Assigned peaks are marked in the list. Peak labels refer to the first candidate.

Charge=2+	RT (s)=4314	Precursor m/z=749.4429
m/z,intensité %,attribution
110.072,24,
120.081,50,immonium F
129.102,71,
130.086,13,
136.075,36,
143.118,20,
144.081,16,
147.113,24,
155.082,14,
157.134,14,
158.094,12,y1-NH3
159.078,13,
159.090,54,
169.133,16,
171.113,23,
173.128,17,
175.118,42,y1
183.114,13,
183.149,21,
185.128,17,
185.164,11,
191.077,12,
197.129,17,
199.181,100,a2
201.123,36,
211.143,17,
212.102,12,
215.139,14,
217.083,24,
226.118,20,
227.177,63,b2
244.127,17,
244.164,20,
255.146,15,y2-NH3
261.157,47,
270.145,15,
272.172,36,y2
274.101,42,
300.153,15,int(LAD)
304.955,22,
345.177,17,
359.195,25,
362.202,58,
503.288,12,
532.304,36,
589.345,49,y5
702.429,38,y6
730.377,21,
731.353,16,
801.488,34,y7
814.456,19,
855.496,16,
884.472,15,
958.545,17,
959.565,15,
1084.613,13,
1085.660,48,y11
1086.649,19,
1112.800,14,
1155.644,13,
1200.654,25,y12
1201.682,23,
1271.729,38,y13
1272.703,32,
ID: LLADGGGLVIGFLPR 99%
Modifications: none; Molecular formula: C70H116N18O18; Theoretical neutral mass: 1496.8715 Da; Precursor mass error: -0.2 ppm; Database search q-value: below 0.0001; From protein: Uncharacterized protein Rv2003c (Rv2003c, P9WJZ5); Measured neutral mass: 1496.871 Da

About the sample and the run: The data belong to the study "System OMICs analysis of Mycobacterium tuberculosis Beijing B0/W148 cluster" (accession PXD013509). Taxonomy: Mycobacterium tuberculosis. Experimental condition: material: cells; medium: Middlebrook 7H9 with OADC; extract: whole-cell lysate, in-gel trypsin digest. Digestion enzyme: trypsin. Spectra from Q Exactive.